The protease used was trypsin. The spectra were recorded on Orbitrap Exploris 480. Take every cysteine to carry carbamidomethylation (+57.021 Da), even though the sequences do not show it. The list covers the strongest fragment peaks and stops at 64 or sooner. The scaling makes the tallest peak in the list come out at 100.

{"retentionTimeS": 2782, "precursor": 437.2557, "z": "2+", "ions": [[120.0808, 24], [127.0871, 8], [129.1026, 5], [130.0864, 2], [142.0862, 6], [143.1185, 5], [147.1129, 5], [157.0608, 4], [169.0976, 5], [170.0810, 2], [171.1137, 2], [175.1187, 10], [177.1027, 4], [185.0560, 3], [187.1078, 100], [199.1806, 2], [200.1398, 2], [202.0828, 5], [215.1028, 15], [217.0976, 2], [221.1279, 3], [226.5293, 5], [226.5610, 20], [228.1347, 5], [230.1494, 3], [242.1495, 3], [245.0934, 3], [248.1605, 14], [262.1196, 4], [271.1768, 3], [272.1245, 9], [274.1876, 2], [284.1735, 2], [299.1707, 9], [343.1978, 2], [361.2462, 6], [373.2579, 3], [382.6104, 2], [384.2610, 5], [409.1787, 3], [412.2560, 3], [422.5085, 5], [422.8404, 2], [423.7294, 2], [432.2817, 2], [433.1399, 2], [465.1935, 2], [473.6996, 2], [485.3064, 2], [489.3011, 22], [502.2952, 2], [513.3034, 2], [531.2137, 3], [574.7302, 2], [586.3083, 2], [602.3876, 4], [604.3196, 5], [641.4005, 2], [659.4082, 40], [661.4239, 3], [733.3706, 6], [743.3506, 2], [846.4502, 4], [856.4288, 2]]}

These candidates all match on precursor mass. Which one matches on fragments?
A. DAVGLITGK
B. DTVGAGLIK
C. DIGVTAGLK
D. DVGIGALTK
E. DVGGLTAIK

Pick D, DVGIGALTK.

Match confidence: 0.99
Explained peaks: 129.1026: y1-H2O | 130.0864: y1-NH3 | 143.1185: internal GI-CO | 147.1129: y1 | 171.1137: internal GI | 187.1078: a2 | 215.1028: b2 | 228.1347: internal GIG | 230.1494: y2-H2O | 242.1495: internal IGA | 248.1605: y2 | 272.1245: b3 | 299.1707: internal GIGA | 343.1978: internal GALT | 361.2462: y3 | 432.2817: y4 | 489.3011: y5 | 602.3876: y6 | 641.4005: y7-H2O | 659.4082: y7